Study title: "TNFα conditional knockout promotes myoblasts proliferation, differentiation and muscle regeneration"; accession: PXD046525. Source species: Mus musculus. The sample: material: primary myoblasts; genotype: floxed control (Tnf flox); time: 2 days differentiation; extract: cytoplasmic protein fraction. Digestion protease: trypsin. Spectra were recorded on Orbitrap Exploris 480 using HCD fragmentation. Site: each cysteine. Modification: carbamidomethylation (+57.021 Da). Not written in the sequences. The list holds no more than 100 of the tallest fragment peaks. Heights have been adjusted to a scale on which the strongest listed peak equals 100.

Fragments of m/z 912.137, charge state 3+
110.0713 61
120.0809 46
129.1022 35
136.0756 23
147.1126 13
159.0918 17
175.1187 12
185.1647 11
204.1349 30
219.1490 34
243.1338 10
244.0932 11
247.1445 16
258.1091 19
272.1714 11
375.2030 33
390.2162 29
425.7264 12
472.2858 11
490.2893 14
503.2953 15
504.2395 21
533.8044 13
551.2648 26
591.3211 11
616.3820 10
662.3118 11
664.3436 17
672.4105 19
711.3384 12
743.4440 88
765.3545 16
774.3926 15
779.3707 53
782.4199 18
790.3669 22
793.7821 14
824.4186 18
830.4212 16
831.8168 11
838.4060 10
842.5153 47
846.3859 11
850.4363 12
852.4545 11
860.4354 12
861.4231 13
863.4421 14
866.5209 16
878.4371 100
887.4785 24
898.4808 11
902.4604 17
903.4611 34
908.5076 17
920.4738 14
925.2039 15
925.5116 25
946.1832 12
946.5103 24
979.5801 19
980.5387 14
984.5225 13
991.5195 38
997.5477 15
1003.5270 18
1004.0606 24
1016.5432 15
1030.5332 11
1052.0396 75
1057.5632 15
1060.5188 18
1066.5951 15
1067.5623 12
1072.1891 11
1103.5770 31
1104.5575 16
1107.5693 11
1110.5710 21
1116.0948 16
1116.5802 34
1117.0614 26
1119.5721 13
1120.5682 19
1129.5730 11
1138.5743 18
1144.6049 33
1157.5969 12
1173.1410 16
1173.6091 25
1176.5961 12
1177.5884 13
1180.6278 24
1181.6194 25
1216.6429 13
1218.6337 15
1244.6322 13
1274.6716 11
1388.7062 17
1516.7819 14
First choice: FVQEKPTTTSVQDEFMHLLLWGK (almost certain)
Elemental formula: C126H192N30O36S
Calculated mass: 2733.3836 Da
Matched intensity: 29%
Protein match: Anaphase-promoting complex subunit 4 (Anapc4, Q91W96)
Species: Mus musculus
Observed mass: 2733.389 Da
Order not fixed by the main ion series: F1-V2, P6-T8, T9-S10, D13-F15, H17-L18
Interpreted peaks:
- 147.11: y(1)
- 204.13: y(2)
- 390.22: y(3)
- 503.30: y(4)
- 616.38: y(5)
- 866.52: y(7)
- 997.55: y(8)
- 1388.71: y(11)
- 1516.78: y(12)
- 902.46: y(15)^2
- 1052.04: y(18)^2
- 1116.09: y(19)^2
- 1244.63: y(21)^2
- 247.14: b(2)
- 375.20: b(3)
- 504.24: b(4)
- 1119.57: b(10)
- 1218.63: b(11)
- 129.10: y(1)-H2O
- 980.54: y(8)-NH3
- 1107.57: b(19)-H2O^2
- 219.15: a(2)
- 110.07: imm H
- 120.08: imm F
- 159.09: imm W
Probably co-isolated: RNDFQLIGIQDGYLSLLQDSGEVR/3 at m/z 912.81, with y(1) 175.12, y(6) 662.31, b(6) 774.39, y(7) 790.37, b(7) 887.48, y(9) 1016.54, y(10) 1103.58